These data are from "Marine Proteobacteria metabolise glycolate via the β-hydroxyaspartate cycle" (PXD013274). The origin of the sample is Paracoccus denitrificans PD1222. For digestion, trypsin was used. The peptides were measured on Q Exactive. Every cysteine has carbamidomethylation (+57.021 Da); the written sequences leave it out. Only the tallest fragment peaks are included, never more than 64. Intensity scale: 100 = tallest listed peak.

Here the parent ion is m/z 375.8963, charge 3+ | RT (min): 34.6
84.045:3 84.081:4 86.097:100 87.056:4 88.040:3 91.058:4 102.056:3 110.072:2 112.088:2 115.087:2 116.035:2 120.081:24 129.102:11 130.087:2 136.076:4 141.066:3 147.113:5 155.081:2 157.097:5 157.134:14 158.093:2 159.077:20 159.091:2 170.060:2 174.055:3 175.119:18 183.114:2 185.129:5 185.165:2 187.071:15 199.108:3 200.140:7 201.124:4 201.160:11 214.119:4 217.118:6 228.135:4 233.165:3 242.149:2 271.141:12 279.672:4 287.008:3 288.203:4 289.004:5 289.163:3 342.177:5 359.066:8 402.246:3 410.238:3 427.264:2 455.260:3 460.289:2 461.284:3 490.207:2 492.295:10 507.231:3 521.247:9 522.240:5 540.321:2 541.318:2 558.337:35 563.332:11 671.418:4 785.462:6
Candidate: IAGVNIPTGKR
Confidence in the match: near certain, 99%
Close rivals: -
Elemental formula: C49H88N16O14; Theoretical neutral mass: 1124.6666 Da; Precursor mass error: +0.4 ppm; Explained intensity: 61%; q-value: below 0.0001; Protein match: Small ribosomal subunit protein uS13 (rpsM, A1B050); Location: 4-14; Organism: Paracoccus denitrificans; Observed mass: 1124.667 Da
Peak labels: 84.08 = K-NH3 immonium; 86.10 = L/I immonium; 87.06 = N immonium; 112.09 = R-NH3 immonium; 129.10 = GV-CO internal; 141.07 = TG-H2O internal; 157.10 = GV internal; 157.13 = a2; 158.09 = y1-NH3; 159.08 = TG internal; 175.12 = y1; 185.13 = b2; 199.11 = PT internal; 200.14 = NI-CO internal; 214.12 = VN internal; 228.14 = NI internal; 242.15 = b3; 271.14 = GVN internal; 279.67 = y5(2+); 342.18 = AGVN internal; 427.26 = a5; 455.26 = b5; 461.28 = y4; 540.32 = y5-H2O; 558.34 = y5; 671.42 = y6; 785.46 = y7